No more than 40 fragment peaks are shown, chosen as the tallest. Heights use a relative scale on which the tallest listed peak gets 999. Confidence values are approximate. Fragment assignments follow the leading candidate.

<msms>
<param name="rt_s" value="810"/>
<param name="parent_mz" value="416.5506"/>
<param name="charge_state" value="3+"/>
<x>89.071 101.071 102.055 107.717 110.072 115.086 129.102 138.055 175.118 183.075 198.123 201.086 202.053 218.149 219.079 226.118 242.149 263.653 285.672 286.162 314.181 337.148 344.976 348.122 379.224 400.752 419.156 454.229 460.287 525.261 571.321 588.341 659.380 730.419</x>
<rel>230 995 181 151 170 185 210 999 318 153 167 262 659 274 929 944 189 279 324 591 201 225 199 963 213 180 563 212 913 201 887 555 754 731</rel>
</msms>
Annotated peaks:
101.071,immonium Q
102.055,immonium E
129.102,y1-H2O
183.075,int. EA-H2O
201.086,int. EA
218.149,y2
219.079,b2
242.149,int. AVA
286.162,y5-NH3 2+
314.181,int. GK(+57.02)A
348.122,b3
419.156,b4
454.229,b5-CH4SO
460.287,y4
571.321,y5-NH3
588.341,y5
659.380,y6
730.419,y7
Proposed peptides:
- AM(+15.99)EAVAAQGK(+57.02)AK, probability 0.75
- other, probability 0.25
Neutral mass: 1246.630 Da

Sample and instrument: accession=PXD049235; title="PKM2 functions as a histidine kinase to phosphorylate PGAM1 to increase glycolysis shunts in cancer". Sample source (organism): Homo sapiens. Recorded for this sample: strain: A549; material: cells; extract: PGAM1 immunoprecipitate, in-gel digest. Peptides were generated by digestion with trypsin. Instrument: Q Exactive HF; fragmentation: HCD.